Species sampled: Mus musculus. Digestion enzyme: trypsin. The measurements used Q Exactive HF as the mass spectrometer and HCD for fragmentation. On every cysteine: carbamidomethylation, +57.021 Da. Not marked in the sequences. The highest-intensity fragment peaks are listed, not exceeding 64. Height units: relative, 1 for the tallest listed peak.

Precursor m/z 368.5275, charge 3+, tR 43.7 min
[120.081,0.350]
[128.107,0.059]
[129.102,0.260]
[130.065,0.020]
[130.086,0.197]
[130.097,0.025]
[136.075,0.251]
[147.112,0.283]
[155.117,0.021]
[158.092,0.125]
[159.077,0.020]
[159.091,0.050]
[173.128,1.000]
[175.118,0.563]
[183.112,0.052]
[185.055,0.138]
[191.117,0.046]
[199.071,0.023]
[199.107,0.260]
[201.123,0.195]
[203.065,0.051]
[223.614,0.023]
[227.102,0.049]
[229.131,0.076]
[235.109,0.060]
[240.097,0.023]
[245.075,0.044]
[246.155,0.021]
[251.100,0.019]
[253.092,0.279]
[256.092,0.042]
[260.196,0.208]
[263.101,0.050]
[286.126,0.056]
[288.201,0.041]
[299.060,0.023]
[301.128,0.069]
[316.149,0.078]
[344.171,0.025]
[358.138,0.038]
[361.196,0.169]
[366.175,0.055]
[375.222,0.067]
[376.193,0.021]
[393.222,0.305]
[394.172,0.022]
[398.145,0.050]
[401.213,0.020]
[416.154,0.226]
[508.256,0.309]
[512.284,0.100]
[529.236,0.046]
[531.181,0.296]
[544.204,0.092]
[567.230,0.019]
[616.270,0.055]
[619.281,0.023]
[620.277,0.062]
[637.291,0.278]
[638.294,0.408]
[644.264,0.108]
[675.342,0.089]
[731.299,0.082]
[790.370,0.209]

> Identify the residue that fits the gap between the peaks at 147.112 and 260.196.
The separation is 113.084, consistent with leucine or isoleucine (L/I) at residue mass 113.084.

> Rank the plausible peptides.
ISLDYHDIK, 99%

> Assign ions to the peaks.
129.10: y1-H2O | 130.09: y1-NH3 | 136.08: Y immonium | 147.11: y1 | 173.13: a2 | 183.11: b2-H2O | 201.12: b2 | 260.20: y2 | 316.15: SLD internal | 366.18: HDI internal | 375.22: y3 | 416.15: DYH internal | 512.28: y4 | 529.24: LDYH internal | 531.18: DYHD internal | 675.34: y5 | 790.37: y6

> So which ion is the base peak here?
The ion a2 gives the peak at m/z 173.128; it corresponds to the first 2 residues (IS), charge 1+, minus CO.